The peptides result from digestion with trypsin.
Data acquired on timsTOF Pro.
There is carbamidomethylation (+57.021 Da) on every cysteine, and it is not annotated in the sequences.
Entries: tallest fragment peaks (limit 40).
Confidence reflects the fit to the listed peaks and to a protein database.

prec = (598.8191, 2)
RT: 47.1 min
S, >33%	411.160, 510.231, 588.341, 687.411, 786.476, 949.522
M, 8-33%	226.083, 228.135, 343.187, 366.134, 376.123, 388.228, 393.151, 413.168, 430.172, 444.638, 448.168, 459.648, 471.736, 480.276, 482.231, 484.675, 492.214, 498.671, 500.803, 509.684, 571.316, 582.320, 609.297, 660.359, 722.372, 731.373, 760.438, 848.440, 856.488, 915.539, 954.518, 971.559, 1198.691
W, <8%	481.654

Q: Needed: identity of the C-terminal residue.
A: R = arginine.

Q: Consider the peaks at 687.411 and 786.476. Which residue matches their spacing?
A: Difference 99.065, in line with valine (V) (residue mass 99.068).

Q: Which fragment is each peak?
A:
388.228,y_4
588.341,y_6
687.411,y_7
786.476,y_8
971.559,y_10
226.083,b_2
411.160,b_4
510.231,b_5
609.297,b_6
722.372,b_7
571.316,y_6-NH3
954.518,y_10-NH3
393.151,b_4-H2O
492.214,b_5-H2O
482.231,a_5
228.135,int(QV)

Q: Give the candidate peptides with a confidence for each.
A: [Gln->pyro-Glu]-QNGQVVLSGVGR
ID confidence: 99%